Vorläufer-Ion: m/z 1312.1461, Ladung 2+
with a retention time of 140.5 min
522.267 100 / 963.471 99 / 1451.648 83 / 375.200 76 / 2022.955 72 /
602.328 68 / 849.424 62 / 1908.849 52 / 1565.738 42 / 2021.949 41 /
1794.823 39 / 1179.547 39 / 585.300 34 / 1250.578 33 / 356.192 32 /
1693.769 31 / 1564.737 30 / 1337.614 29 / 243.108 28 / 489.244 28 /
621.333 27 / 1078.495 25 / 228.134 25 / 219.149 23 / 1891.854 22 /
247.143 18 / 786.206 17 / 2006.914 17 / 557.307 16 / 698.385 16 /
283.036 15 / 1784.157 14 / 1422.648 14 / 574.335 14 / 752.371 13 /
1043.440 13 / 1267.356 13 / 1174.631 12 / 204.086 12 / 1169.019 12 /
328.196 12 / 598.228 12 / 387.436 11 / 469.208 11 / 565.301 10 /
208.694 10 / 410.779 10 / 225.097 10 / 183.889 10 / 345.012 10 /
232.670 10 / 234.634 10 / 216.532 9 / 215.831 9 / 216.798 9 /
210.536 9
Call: FVQNIINTEINSATDNPMVFAER
Chance of being right: 99%
Modified residues: none
Formula: C114H179N31O38S
Calculated monoisotopic mass: 2622.2748 Da
Precursor error: +1.1 ppm
Bond coverage: 18 of 22
Protein's organism: Sparus aurata
Neutral mass: 2622.278 Da
Order taken from the database: F1-V2, F20-R23
Peak identities: {"y4": 522.267, "y5": 621.333, "y6": 752.371, "y7": 849.424, "y8": 963.471, "y9": 1078.495, "y10": 1179.547, "y11": 1250.578, "y12": 1337.614, "y13": 1451.648, "y14": 1564.737, "y15": 1693.769, "y16": 1794.823, "y17": 1908.849, "y18": 2021.949, "b2": 247.143, "b3": 375.200, "b4": 489.244, "b5": 602.328, "y17-NH3": 1891.854, "b5-NH3": 585.300, "b6-NH3": 698.385, "a2": 219.149, "a5": 574.335, "VQ internal": 228.134, "QN internal": 243.108, "QNI internal": 356.192, "y14 13C": 1565.738, "y18 13C": 2022.955}

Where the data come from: organism=Sparus aurata. Digest: trypsin. The measurements were made on Q Exactive.